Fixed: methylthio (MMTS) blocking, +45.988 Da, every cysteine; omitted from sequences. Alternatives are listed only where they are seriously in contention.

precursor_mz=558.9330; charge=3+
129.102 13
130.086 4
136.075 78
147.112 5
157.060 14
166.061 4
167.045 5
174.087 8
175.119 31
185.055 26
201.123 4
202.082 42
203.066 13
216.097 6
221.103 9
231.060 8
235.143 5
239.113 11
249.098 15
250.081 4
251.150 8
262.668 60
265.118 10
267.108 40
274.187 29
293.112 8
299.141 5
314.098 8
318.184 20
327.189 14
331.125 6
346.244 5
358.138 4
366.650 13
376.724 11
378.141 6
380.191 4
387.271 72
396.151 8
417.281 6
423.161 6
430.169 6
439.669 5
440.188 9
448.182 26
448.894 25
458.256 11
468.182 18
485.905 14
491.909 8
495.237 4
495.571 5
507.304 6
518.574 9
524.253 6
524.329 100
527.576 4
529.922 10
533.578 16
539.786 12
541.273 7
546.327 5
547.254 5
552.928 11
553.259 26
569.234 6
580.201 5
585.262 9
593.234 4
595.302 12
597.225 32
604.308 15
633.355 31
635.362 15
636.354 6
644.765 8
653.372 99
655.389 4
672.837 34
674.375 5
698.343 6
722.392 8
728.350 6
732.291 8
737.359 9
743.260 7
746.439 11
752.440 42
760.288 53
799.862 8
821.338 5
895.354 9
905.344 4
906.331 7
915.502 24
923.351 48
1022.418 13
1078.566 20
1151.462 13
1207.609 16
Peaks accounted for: y4 524.329, y5 653.372, imm Y 136.075, y3 387.271, y4²⁺ 262.668, b6 760.288, b7 923.351, b2 202.082, y6 752.440, int(EH) 267.108, y10²⁺ 672.837, b5 597.225, y1 175.119, y2 274.187, parent-NH3³⁺ 553.259, b2-NH3 185.055, y10³⁺ 448.894, y7 915.502, y8 1078.566, y5-H2O²⁺ 318.184, b4 468.182, y9 1207.609, int(EH-H2O) 249.098, y9²⁺ 604.308, y5-H2O 635.362, y5²⁺ 327.189, b9 1151.462, b8 1022.418, y8²⁺ 539.786, y9-H2O²⁺ 595.302, parent-H2O³⁺ 552.928, y7²⁺ 458.256, int(EH-CO) 239.113, y6²⁺ 376.724, int(EY-CO) 265.118, y12³⁺ 529.922, a7 895.354, y11²⁺ 737.359, a4 440.188, a6 732.291, y11³⁺ 491.909, b10²⁺ 644.765, b3-NH3 314.098, int(HL) 251.150, int(EHE) 396.151, a2 174.087, int(EY) 293.112, b7-NH3 906.331, b6-NH3 743.260, y11-H2O²⁺ 728.350, int(HEY) 430.169, b3 331.125, int(EHE-H2O) 378.141, y4-NH3 507.304, a5 569.234, b5-NH3 580.201, int(HEYY) 593.234, int(EHL) 380.191, b7-H2O 905.344
Likeliest peptide: SNEHEYYVEHLVR (99%)
Mods: none | Formula: C74H107N21O24 | Calculated monoisotopic mass: 1673.7798 Da | Matched intensity: 79% | Bond coverage: 12 of 12 | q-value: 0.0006 | Measured neutral mass: 1673.777 Da

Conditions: The digesting enzyme was trypsin. Frag. method: HCD.